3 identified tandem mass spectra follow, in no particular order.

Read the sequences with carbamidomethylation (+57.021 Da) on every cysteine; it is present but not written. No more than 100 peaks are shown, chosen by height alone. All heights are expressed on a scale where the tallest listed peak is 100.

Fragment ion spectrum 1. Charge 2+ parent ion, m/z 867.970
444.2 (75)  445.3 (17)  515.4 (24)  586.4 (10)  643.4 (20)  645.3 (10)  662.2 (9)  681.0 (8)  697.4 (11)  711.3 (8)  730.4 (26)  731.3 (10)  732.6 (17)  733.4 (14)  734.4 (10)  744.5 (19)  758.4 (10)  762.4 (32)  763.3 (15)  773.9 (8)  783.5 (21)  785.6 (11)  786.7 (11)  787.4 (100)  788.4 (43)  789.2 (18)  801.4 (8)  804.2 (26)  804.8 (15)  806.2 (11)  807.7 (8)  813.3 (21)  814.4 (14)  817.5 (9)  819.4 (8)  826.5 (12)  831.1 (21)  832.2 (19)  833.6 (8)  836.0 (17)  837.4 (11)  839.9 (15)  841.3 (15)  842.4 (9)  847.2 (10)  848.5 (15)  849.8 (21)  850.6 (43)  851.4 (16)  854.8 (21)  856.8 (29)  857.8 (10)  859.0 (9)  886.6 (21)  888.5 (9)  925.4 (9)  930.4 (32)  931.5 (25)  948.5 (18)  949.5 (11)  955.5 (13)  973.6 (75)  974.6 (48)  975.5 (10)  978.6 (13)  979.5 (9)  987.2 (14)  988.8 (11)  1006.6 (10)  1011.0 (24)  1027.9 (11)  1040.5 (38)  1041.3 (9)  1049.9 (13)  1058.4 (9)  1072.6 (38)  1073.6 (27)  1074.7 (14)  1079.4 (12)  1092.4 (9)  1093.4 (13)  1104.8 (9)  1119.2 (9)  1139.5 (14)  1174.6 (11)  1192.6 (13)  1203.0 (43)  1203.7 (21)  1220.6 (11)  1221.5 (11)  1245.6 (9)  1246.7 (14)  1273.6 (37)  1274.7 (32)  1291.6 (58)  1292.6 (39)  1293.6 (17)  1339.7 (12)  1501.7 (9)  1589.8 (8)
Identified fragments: 444.2 y4, 515.4 y5 +A, 586.4 y6 +A, 643.4 y7 +G, 730.4 y8 +S, 787.4 y9 +G, 886.6 y10 +V, 973.6 y11 +S, 1072.6 y12 +V, 762.4 b7, 948.5 b9 +SV, 1220.6 b13, 1291.6 b14 +A, 1501.7 b16 +PL, 955.5 y11-H2O, 645.3 b6-H2O, 744.5 b7-H2O, 930.4 b9-H2O, 1273.6 b14-H2O, 445.3 y4 isotope, 731.3 y8 isotope, 763.3 b7 isotope, 788.4 y9 isotope, 949.5 b9 isotope, 974.6 y11 isotope, 1073.6 y12 isotope, 1274.7 b14-H2O isotope, 1292.6 b14 isotope
Possible identities:
1. FDLSSLVSVGSGAAPLSK: 99%

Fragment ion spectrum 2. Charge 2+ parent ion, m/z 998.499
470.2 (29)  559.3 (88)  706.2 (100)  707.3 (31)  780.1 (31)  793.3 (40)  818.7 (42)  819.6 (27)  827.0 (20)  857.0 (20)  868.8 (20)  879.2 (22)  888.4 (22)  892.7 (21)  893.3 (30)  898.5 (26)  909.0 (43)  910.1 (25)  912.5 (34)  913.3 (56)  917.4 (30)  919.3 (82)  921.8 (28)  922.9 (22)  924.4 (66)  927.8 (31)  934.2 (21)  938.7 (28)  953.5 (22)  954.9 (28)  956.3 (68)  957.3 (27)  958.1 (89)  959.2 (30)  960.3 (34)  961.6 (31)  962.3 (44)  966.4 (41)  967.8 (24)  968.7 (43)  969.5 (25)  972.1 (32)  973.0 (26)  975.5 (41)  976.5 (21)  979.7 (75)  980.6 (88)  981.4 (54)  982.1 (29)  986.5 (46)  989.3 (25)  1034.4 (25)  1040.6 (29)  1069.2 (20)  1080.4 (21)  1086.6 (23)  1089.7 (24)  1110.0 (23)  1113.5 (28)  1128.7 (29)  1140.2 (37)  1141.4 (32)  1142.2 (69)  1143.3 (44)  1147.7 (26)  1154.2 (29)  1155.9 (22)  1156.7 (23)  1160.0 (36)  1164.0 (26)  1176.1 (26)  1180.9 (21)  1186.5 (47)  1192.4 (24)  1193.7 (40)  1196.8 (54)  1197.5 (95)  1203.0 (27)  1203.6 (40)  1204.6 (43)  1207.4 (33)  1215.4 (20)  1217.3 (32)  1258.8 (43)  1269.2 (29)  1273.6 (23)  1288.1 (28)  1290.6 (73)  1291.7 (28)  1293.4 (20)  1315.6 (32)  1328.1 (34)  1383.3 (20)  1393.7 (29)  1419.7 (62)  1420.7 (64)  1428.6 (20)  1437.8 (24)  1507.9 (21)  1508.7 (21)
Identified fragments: 559.3 y5, 706.2 y6 +F, 793.3 y7 +S, 956.3 y8 +Y, 1186.5 y10 +TE, 1315.6 y11 +E, 1428.6 y12 +L, 1040.6 b10, 1203.6 b11 +Y, 1290.6 b12 +S, 1437.8 b13 +F, 1273.6 b12-NH3, 1419.7 b13-H2O, 989.3 prec-H2O(2+), 707.3 y6 isotope, 957.3 y8 isotope, 1291.7 b12 isotope
Possible identities:
1. NVVAIALETEYSFPEADK: 90%

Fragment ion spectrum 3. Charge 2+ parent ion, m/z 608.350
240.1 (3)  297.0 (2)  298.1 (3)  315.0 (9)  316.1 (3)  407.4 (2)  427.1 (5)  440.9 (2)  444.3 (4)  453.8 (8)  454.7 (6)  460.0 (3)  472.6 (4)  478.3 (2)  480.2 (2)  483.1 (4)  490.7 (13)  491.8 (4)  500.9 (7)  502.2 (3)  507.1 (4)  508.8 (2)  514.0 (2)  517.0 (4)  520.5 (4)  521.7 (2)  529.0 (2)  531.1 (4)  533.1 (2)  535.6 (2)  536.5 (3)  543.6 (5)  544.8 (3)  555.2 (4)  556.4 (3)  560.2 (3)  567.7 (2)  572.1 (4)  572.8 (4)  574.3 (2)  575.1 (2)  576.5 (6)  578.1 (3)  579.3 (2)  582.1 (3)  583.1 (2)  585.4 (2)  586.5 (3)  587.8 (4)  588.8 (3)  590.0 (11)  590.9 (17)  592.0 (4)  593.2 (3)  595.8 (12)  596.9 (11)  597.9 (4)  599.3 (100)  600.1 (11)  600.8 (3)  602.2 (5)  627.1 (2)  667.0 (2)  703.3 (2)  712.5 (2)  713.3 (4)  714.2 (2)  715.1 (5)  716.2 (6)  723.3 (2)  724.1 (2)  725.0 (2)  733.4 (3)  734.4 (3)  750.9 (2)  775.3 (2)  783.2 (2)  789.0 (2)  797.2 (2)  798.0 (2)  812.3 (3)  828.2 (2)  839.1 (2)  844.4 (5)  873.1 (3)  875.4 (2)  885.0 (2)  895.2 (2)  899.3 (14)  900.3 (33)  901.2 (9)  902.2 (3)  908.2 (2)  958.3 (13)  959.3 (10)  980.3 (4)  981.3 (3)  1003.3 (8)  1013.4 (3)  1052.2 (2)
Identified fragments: 531.1 y5, 602.2 y6 +A, 715.1 y7 +I, 958.3 y9 +NE, 500.9 b4, 980.3 b9-H2O, 490.7 b9-H2O(2+), 599.3 prec-H2O(2+), 959.3 y9 isotope
Possible identities:
1. EKNEIASIIAK: 99%

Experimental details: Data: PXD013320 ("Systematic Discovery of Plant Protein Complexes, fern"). This sample is of Ceratopteris richardii origin. The proteins were cleaved with trypsin. Recorded on Orbitrap Fusion. Fragment tolerance: 0.5 m/z.